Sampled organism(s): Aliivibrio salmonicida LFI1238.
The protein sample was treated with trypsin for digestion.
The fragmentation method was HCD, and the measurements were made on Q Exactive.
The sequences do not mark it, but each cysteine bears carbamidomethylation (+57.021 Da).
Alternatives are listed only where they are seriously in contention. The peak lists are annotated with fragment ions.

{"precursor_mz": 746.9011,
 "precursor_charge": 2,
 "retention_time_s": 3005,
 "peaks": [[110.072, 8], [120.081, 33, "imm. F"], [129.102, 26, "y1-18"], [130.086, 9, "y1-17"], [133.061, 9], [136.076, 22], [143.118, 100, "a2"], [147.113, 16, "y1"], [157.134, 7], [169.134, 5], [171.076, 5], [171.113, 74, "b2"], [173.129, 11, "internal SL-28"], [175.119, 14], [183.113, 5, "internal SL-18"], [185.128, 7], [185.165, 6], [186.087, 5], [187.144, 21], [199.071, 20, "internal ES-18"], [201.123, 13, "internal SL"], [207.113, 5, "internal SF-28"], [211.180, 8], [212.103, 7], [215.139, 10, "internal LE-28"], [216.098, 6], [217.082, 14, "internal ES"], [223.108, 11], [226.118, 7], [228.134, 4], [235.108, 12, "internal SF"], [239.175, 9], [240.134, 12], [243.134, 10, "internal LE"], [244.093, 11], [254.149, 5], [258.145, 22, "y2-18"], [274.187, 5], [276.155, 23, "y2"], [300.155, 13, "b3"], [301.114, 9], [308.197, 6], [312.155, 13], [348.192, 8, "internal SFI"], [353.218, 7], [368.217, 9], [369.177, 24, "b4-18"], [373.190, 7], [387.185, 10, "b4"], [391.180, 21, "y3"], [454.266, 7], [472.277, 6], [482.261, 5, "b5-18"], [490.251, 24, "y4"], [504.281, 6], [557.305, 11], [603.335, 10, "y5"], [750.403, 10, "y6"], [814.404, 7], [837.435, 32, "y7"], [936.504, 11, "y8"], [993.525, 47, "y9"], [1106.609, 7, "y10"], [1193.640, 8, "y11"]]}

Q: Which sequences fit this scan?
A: GLESLGVSFIVDEK
Assignment confidence: 0.99

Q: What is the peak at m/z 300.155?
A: m/z 300.155 is identified as b3, representing the first 3 residues (GLE), charge 1+.

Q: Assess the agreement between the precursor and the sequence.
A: The theoretical m/z is 746.8983, which gives an error of +3.7 ppm.

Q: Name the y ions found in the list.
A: y1, y2, y3, y4, y5, y6, y7, y8, y9, y10 and y11.